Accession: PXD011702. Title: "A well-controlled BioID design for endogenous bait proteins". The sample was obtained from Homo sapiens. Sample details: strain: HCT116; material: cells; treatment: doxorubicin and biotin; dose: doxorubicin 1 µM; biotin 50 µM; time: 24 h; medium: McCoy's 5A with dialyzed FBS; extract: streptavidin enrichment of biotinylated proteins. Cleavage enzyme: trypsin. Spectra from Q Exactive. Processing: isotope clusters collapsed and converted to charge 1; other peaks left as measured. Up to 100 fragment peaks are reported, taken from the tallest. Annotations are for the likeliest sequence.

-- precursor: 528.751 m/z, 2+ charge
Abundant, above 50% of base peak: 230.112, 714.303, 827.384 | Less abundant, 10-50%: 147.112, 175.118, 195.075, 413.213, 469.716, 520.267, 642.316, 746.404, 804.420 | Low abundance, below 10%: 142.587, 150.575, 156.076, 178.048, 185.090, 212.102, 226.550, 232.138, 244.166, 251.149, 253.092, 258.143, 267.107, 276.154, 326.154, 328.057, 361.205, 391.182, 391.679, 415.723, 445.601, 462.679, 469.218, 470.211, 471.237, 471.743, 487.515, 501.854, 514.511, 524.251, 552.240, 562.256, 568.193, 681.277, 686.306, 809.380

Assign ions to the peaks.
147.112 y1+; 212.102 b2-H2O+; 230.112 b2+; 253.092 int(DH); 258.143 y2-H2O+; 267.107 int(HE); 276.154 y2+; 391.182 b7++; 413.213 y3+; 469.218 y8-H2O++; 469.716 y8-NH3++; 714.303 y6+; 809.380 y7-H2O+; 827.384 y7+

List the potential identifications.
TQLGEDHEK [firm]

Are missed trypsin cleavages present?
No missed cleavages.

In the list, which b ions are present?
b2 and b7.

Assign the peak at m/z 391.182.
For m/z 391.182, the assignment is b7++: the first 7 residues (TQLGEDH), charge 2+.